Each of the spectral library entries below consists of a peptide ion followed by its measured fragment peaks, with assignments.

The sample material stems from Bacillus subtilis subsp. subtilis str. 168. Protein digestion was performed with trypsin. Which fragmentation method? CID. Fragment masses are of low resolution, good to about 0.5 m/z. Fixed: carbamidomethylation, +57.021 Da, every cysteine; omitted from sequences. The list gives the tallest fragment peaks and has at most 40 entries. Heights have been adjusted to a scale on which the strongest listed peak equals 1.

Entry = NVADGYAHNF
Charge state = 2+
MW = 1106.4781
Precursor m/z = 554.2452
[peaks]
- mz[186.06] = 0.20 [a2]
- mz[193.08] = 0.05
- mz[214.05] = 0.19 [b2]
- mz[285.20] = 0.09 [b3]
- mz[306.09] = 0.15
- mz[400.21] = 0.06
- mz[417.12] = 0.03 [y3]
- mz[488.27] = 0.10 [y4]
- mz[494.46] = 0.05
- mz[497.29] = 0.04 [y9++]
- mz[513.34] = 0.03
- mz[530.42] = 0.04
- mz[531.61] = 0.22
- mz[532.43] = 0.11
- mz[535.48] = 0.07
- mz[536.35] = 0.16
- mz[537.32] = 0.07
- mz[538.57] = 0.13
- mz[539.66] = 0.20
- mz[541.38] = 0.09
- mz[542.17] = 0.08
- mz[544.62] = 0.16
- mz[545.48] = 0.29 [precursor-H2O++]
- mz[608.15] = 0.07
- mz[620.20] = 0.06 [b6]
- mz[651.34] = 0.04 [y5]
- mz[655.58] = 0.04
- mz[656.39] = 0.04
- mz[664.95] = 0.88
- mz[699.36] = 0.03
- mz[708.21] = 0.21 [y6]
- mz[709.15] = 0.07 [y6 isotope]
- mz[721.56] = 0.09
- mz[823.31] = 0.29 [y7]
- mz[824.36] = 0.04 [y7 isotope]
- mz[876.35] = 0.06 [y8-H2O]
- mz[877.40] = 0.04
- mz[894.36] = 1.00 [y8]
- mz[895.43] = 0.26 [y8 isotope]
- mz[1003.49] = 0.03
Estimated confidence: confident

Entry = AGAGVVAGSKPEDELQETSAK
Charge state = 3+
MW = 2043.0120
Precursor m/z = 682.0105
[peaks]
- mz[310.93] = 0.03
- mz[328.22] = 0.07
- mz[356.17] = 0.12 [b5]
- mz[427.36] = 0.05
- mz[437.38] = 0.03 [b6-H2O]
- mz[455.36] = 0.06 [b6]
- mz[456.32] = 0.02 [b6 isotope]
- mz[498.36] = 0.03
- mz[504.14] = 0.03
- mz[508.36] = 0.08 [b7-H2O]
- mz[526.42] = 0.08 [b7]
- mz[536.35] = 0.03
- mz[583.21] = 0.03
- mz[624.14] = 0.13 [y11++]
- mz[629.59] = 0.03
- mz[647.77] = 0.04
- mz[652.04] = 0.06
- mz[660.87] = 0.12
- mz[663.43] = 0.07 [y6]
- mz[664.41] = 0.08
- mz[666.75] = 0.03
- mz[669.69] = 0.03
- mz[670.51] = 0.04 [b9]
- mz[672.61] = 0.06
- mz[673.60] = 0.03
- mz[731.52] = 0.07 [y13++]
- mz[760.07] = 0.54 [y14++]
- mz[760.94] = 0.11
- mz[776.67] = 0.03 [y7]
- mz[795.65] = 0.60 [y15++]
- mz[796.52] = 0.12
- mz[798.46] = 0.04 [b10]
- mz[836.35] = 0.05
- mz[845.17] = 1.00 [y16++]
- mz[845.97] = 0.20
- mz[894.79] = 0.08 [y17++]
- mz[895.63] = 0.03
- mz[923.17] = 0.09 [y18++]
- mz[924.09] = 0.04
- mz[959.19] = 0.03
Estimated confidence: confident

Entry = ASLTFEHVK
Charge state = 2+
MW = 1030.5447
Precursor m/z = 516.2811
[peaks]
- mz[288.16] = 0.47
- mz[289.20] = 0.12
- mz[383.12] = 0.09 [y3]
- mz[403.34] = 0.16
- mz[426.18] = 0.08
- mz[428.12] = 0.09
- mz[437.28] = 0.47 [y7++]
- mz[440.45] = 0.10
- mz[441.55] = 0.20
- mz[442.25] = 0.08
- mz[450.61] = 0.28
- mz[451.50] = 0.10
- mz[471.12] = 0.10
- mz[471.94] = 0.10
- mz[475.57] = 0.09
- mz[480.66] = 0.21
- mz[481.33] = 0.53
- mz[484.16] = 0.09
- mz[486.20] = 0.10
- mz[493.05] = 0.27
- mz[494.04] = 0.16
- mz[497.58] = 0.26
- mz[498.47] = 0.38
- mz[499.48] = 0.11
- mz[506.61] = 0.37
- mz[507.45] = 1.00 [precursor-H2O++]
- mz[656.57] = 0.21
- mz[659.42] = 0.30 [y5]
- mz[660.43] = 0.11 [y5 isotope]
- mz[665.69] = 0.08
- mz[668.36] = 0.14
- mz[692.09] = 0.14
- mz[732.44] = 0.15
- mz[742.41] = 0.16 [y6-H2O]
- mz[760.45] = 0.45 [y6]
- mz[761.45] = 0.11 [y6 isotope]
- mz[785.42] = 0.09
- mz[873.67] = 0.08 [y7]
- mz[885.51] = 0.09 [b8]
- mz[900.50] = 0.10
Estimated confidence: confident